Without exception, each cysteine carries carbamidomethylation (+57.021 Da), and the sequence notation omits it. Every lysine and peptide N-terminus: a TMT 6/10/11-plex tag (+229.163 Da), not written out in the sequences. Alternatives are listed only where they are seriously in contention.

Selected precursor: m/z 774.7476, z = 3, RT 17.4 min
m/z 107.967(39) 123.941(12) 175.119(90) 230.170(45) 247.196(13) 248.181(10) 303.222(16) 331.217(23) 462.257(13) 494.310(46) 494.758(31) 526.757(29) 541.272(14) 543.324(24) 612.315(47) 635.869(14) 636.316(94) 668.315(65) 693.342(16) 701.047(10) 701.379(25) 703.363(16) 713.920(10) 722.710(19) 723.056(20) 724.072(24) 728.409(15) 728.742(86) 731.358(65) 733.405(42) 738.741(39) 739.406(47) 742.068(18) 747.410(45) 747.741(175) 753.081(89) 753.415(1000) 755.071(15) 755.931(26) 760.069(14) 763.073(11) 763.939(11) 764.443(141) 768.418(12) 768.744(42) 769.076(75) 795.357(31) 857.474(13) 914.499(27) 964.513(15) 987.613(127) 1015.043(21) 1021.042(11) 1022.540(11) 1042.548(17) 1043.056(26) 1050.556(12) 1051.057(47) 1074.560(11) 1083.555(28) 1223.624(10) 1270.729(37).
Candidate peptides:
1. TMM[Oxidation]GETRPADSKPGTIR, strong, 95%
2. TM[Oxidation]MGETRPADSKPGTIR, very weak, 5%
Modified residues: oxidation on M3 | Chemical formula: C91[13C]8H170N26[15N]2O31S2 | Theoretical neutral mass: 2321.2237 Da | Precursor mass error: -1.2 ppm | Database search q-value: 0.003
Ion assignments for the first candidate: 753.42 (precursor-CH4SO 3+), 764.44 (y12 2+), 987.61 (y7), 175.12 (y1), 769.08 (precursor-NH3 3+), 731.36 (b5-CH4SO), 668.32 (b10 2+), 494.31 (y7 2+), 230.17 (tag ion), 768.74 (precursor-H2O 3+), 1270.73 (y10), 795.36 (b5), 526.76 (b7 2+), 755.93 (y12-NH3 2+), 543.32 (y5), 331.22 (b1), 303.22 (a1), 728.41 (internal PADSK), 635.87 (y10 2+), 462.26 (b2), 857.47 (y14 2+), 1074.56 (b16 2+), 713.92 (y11 2+)

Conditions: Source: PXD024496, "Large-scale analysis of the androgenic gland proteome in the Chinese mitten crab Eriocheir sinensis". Sample from Eriocheir sinensis. Sample conditions: material: androgenic gland. The proteins were cleaved with trypsin. Mass spectrometer Q Exactive HF, fragmentation HCD.